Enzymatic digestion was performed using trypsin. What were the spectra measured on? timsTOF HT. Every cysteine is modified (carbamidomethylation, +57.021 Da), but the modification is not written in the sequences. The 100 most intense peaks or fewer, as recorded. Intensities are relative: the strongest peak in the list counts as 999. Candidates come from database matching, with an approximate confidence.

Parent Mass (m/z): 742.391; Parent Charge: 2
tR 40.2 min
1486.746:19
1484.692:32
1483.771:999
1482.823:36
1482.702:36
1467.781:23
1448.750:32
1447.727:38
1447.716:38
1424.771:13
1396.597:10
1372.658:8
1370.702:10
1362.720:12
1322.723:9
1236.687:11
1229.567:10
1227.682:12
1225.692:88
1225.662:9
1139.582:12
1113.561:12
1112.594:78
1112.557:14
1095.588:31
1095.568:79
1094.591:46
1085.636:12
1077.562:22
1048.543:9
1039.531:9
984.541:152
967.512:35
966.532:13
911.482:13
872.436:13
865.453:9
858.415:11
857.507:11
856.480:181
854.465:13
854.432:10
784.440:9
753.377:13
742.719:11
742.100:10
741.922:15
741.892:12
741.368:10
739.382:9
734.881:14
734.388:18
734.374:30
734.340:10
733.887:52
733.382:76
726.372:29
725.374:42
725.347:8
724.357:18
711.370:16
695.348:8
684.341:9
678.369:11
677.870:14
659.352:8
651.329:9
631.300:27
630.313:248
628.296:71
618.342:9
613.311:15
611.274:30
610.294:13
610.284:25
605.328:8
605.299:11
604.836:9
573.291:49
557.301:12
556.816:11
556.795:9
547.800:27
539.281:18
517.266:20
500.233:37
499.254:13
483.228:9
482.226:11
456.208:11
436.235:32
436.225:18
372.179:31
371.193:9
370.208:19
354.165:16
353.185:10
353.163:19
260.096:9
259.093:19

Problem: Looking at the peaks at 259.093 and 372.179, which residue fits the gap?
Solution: A gap of 113.086 fits leucine or isoleucine (L/I), residue mass 113.084.

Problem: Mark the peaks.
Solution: 1483.771 is precursor, 630.313 is y(5), 856.480 is y(7), 984.541 is y(8), 1225.692 is y(10), 1095.568 is y(9)-NH3, 1112.594 is y(9), 733.382 is precursor-H2O^2+, 628.296 is b(5), 733.887 is precursor-H2O^2+ M+1, 573.291 is y(4), 500.233 is b(4), 967.512 is y(8)-NH3, 372.179 is b(3), 611.274 is b(5)-NH3, 610.284 is b(5)-H2O, 259.093 is b(2), 370.208 is internal-IQQ, 724.357 is b(6)-NH3, 436.225 is y(3), 734.388 is precursor-H2O^2+ M+2, 677.870 is y(11)^2+, 854.465 is b(7), 499.254 is internal-EIQQ, 911.482 is b(8), 557.301 is y(9)^2+ M+1, 678.369 is y(11)^2+ M+1, 482.226 is b(4)-H2O, 353.185 is internal-EIQ-H2O, 556.795 is y(9)^2+, 1048.543 is b(9), 371.193 is internal-EIQ, 604.836 is y(10)-NH3^2+

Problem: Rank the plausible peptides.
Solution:
1. EEIQQILGHNFR [very strong, 99%]

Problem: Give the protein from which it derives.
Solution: dITP/XTP pyrophosphatase (rdgB, A0A3M7L966), residues 16 to 27.

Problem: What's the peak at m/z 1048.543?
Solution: The peak at m/z 1048.543 comes from b(9), that is, the first 9 residues (EEIQQILGH), charge 1+.

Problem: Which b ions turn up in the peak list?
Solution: b2, b3, b4, b5, b7, b8 and b9.